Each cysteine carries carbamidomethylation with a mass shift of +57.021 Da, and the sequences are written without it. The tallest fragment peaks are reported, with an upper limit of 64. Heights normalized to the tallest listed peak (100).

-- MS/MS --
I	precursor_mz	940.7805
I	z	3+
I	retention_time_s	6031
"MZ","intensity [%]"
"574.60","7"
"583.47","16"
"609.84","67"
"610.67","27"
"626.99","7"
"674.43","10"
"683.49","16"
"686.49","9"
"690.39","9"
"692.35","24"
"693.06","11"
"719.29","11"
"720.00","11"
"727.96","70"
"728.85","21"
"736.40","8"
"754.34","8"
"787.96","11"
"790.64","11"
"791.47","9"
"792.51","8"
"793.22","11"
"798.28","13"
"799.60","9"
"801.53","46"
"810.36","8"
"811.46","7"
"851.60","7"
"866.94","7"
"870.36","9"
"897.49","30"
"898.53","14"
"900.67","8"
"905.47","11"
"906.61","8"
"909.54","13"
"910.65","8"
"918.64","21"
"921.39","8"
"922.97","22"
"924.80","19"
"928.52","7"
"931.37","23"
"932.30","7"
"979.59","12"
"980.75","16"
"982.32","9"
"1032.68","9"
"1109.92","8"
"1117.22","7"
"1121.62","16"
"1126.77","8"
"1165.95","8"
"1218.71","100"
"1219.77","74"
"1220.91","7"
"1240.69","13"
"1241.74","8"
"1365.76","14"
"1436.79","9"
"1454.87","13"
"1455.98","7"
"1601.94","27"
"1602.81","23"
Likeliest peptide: VRQSRM(+15.99)DTDLETMDLDQGGEALAPR, probable
PTMs: oxidation on M6 | Elemental formula: C113H190N36O44S2 | Precursor mass error: +0.7 ppm | Share of listed intensity explained: 29% | Bond coverage: 4 of 24 | Organism: Mus musculus | Neutral mass: 2819.320 Da | Order not fixed by the main ion series: V1-L10, T12-M13, L15-R25
Labelled peaks:
- 609.84: b10++
- 674.43: b11++
- 790.64: b13++
- 801.53: y15++
- 1126.77: y11+
- 1218.71: b10+
- 1219.77: b10+ 13C

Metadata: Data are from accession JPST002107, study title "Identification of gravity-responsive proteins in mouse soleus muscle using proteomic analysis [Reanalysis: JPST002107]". This sample is of Mus musculus origin. Experimental condition: strain: C57BL/6J; material: soleus muscle; treatment: hypergravity. The protease here was trypsin. Recorded on LTQ Orbitrap Elite. Fragment m/z values are accurate only to about 0.5.